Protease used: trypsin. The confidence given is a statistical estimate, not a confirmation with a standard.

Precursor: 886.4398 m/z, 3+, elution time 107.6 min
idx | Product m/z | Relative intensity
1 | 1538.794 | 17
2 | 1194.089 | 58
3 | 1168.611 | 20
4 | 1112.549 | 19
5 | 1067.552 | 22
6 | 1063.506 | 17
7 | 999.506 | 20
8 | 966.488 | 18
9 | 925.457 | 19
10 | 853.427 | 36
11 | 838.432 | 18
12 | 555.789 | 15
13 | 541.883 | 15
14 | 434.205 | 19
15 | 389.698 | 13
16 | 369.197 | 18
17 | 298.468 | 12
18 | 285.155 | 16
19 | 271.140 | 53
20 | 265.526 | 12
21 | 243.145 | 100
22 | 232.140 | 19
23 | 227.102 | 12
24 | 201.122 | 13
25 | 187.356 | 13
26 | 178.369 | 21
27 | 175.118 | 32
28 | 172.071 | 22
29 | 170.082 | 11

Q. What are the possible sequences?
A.
  (+57.02)-NVYVQFSSHQELTTIEQNIHGR (highly likely, 85%)

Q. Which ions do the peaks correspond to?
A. 175.118: y1+ | 232.140: y2+ | 369.197: y3+ | 853.427: y7+ | 1067.552: y9+ | 1168.611: y10+ | 1538.794: y13+ | 838.432: y14++ | 925.457: y16++ | 1112.549: y19++ | 1194.089: y20++ | 172.071: b1+ | 271.140: b2+ | 434.205: b3+ | 243.145: a2+

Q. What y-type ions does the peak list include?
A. y1, y2, y3, y7, y9, y10, y13, y14, y16, y19 and y20.

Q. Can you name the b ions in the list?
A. b1, b2 and b3.

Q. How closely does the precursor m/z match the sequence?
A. theoretical_mz=886.4404; error=-0.7 ppm.

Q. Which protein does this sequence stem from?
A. Polypyrimidine tract-binding protein homolog 3 (At1g43190, Q6ICX4), residues 72 to 93; it is shared, with other genes numbering 4.